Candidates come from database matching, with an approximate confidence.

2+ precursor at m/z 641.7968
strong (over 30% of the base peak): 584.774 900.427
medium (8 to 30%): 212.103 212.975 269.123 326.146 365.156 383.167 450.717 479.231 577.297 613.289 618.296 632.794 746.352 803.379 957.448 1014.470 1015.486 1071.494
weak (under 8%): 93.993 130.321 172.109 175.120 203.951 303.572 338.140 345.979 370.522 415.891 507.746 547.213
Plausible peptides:
1. GGPGGGPGGAGGGSGQR	0.99
PTMs: none
Explained intensity: 79%
Backbone bonds with an ion: 10 of 16
Protein match: Phosphofurin acidic cluster sorting protein 1 (PACS1, A0AAA9TF84)
Organism: Bos taurus
Assigned peaks:
ion	m/z
y1	175.12
b3	212.10
b4	269.12
b5	326.15
b6-H2O	365.16
b6	383.17
y11 2+	450.72
y12 2+	479.23
y15 2+	584.77
y16 2+	613.29
y7	618.30
p-H2O 2+	632.79
y9	746.35
y10	803.38
y11	900.43
y12	957.45
y13	1014.47
y14	1071.49

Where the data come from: Material from Bos taurus was analysed. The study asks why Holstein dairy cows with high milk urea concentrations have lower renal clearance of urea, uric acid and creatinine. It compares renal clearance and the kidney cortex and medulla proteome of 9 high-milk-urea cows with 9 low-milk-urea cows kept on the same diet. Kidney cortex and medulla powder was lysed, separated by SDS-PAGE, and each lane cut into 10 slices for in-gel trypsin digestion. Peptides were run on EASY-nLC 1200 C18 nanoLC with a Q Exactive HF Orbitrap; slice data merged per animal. The sample: strain: German Holstein; material: kidney cortex and medulla; medium: total mixed ration, 15% crude protein. Protein digestion was performed with trypsin. MS used: Q Exactive HF.